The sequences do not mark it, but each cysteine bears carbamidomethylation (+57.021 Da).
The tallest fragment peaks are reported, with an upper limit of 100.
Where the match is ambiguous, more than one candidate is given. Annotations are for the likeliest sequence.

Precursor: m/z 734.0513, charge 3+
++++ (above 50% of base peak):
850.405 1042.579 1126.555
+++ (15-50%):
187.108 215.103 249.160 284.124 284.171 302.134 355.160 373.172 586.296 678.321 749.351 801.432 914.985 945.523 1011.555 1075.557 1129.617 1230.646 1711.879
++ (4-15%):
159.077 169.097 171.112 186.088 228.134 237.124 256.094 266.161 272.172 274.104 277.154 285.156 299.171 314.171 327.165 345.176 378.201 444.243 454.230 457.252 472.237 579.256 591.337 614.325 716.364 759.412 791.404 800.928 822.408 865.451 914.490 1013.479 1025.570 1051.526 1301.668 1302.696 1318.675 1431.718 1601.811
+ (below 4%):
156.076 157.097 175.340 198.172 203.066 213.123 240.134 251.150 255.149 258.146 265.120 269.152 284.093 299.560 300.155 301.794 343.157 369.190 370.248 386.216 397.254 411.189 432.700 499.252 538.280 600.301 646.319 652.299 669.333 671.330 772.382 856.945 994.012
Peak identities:
284.171  y2 +HK
397.254  y3 +I
591.337  y5 +GH
945.523  y8 +PKE
1042.579  y9 +P
1129.617  y10 +S
1230.646  y11 +T
800.928  y15^2+
914.490  y17^2+ +VQ
215.103  b2 +VD
302.134  b3 +S
373.172  b4 +A
472.237  b5 +V
600.301  b6 +Q
266.161  y2-H2O
1025.570  y9-NH3
1711.879  y16-NH3
284.124  b3-H2O
355.160  b4-H2O
454.230  b5-H2O
187.108  a2
345.176  a4
444.243  a5
240.134  int. SAV-H2O
256.094  int. DSA-H2O
258.146  int. SAV
274.104  int. DSA
285.156  int. VQG
299.171  int. AVQ
300.155  int. GLE
314.171  int. LEA
Match: VDSAVQGLEATSPPKEGHIHK (99%)
Mods: none
Formula: C95H154N28O32
Mass error: +1.7 ppm
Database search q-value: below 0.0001
Taxon: Sordaria macrospora

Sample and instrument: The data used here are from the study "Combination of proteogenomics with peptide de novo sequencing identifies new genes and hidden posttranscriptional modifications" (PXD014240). Species sampled: Sordaria macrospora. The sample: strain: R19027 (wild type); genotype: wild type; genome: PRJNA391581; material: mycelium; time: 7 days; medium: BMM liquid medium; method: trypsin digestion, pH 8. Enzymatic digestion was performed using trypsin.